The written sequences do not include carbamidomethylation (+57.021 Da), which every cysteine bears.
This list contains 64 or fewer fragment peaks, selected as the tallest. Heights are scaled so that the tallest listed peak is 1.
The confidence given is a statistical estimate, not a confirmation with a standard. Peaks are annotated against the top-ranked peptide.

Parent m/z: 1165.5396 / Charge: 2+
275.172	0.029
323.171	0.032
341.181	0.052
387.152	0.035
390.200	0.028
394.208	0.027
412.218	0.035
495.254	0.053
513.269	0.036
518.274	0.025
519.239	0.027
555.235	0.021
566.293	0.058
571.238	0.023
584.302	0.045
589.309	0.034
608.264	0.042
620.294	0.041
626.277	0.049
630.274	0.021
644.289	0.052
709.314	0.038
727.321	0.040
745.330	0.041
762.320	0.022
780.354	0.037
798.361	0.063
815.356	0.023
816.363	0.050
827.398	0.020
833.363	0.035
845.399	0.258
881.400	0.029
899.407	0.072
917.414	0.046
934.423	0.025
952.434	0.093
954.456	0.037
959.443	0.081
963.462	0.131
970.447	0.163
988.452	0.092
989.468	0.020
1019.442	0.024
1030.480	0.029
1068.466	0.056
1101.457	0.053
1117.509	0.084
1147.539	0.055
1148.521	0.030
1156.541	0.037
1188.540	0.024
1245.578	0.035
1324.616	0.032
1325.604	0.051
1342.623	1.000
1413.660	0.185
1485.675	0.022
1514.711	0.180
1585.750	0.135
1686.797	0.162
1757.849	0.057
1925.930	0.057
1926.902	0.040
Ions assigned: 275.17: y2 +QK, 390.20: y3 +D, 519.24: y4 +E, 620.29: y5 +T, 845.40: y7 +PQ, 959.44: y8 +N, 1030.48: y9 +A, 1117.51: y10 +S, 1188.54: y11 +A, 1245.58: y12 +G, 1342.62: y13 +P, 1413.66: y14 +A, 1514.71: y15 +T, 1585.75: y16 +A, 1686.80: y17 +T, 1757.85: y18 +A, 1925.93: y20 +PA, 963.46: y20(2+), 644.29: b7, 745.33: b8 +T, 816.36: b9 +A, 917.41: b10 +T, 988.45: b11 +A, 1485.68: b17, 827.40: y7-H2O, 1324.62: y13-H2O, 1325.60: y13-NH3, 954.46: y20-H2O(2+), 387.15: b4-H2O, 555.24: b6-H2O, 626.28: b7-H2O, 727.32: b8-H2O, 798.36: b9-H2O, 899.41: b10-H2O, 970.45: b11-H2O, 1156.54: prec-H2O(2+), 341.18: int TPAA, 412.22: int PAATA, 513.27: int PAATAT, 571.24: int PQTED
Leading candidate: TDSTPAATATAPGASANPQTEDQK 99%
Modified residues: none; Error: -1.0 ppm; Backbone bonds with an ion: 17 of 23; Source protein: Peptidyl-prolyl cis-trans isomerase (HNV28_26175, A0A7Y4MUN8); Protein positions: 22-45; Measured neutral mass: 2329.065 Da; Order not shown by the fragments: T1-T4, P5-A6, P18-Q19, Q23-K24

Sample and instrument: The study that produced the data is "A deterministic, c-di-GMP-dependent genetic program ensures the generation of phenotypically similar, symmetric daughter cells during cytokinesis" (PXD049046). Sample species: Myxococcus xanthus. Sample details: material: cells; treatment: biotin 100 µM and cephalexin 35 µg/ml; time: 4 h; medium: 1% CTT liquid medium; extract: streptavidin enrichment of biotinylated proteins, on-bead tryptic digest. Proteins were proteolysed with trypsin. The measurements used Orbitrap Exploris 480 as the mass spectrometer and HCD for fragmentation.